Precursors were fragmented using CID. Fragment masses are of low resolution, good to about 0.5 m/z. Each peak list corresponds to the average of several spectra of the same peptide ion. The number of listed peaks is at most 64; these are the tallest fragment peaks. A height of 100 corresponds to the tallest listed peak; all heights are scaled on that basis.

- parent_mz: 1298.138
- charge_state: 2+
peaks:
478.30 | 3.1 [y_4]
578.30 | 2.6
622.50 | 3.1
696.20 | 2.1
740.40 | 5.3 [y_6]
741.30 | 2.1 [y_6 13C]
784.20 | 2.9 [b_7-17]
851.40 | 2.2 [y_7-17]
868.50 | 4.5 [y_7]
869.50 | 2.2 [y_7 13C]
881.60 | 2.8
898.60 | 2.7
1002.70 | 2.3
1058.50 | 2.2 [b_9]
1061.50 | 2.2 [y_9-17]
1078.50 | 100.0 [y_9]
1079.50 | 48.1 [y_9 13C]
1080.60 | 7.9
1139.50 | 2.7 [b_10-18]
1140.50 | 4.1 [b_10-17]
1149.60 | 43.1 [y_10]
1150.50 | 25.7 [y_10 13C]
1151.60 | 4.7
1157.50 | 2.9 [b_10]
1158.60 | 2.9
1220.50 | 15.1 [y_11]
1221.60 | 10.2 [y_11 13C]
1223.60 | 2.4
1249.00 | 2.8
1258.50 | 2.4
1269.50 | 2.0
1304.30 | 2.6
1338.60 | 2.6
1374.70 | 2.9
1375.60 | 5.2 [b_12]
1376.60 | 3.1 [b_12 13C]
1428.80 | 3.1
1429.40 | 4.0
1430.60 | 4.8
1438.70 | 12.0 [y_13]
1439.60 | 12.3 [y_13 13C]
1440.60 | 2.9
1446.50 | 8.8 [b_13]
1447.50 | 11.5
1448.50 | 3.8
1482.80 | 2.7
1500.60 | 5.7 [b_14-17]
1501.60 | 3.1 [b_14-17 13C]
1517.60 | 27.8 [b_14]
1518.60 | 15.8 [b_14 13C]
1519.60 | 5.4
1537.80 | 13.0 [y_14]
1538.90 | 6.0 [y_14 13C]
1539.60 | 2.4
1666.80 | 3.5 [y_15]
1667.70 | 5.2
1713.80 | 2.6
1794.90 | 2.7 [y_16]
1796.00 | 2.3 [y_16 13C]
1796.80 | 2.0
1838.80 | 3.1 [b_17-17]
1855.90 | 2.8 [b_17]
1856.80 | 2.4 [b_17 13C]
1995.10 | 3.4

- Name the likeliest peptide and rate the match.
  C(+57.02)VNVEQAQEVM(+15.99)AAAPLQYVGVFR
Reliability: 99%

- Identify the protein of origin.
  Tryptophan biosynthesis protein TrpCF (trpC, P00909), residues 291 to 313.

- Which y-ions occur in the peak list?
  y4, y6, y7, y9, y10, y11, y13, y14, y15 and y16.

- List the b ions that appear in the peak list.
  b9, b10, b12, b13, b14 and b17.

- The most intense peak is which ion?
  The annotation at m/z 1078.50 is y_9, which stands for the last 9 residues (PLQYVGVFR), charge 1+.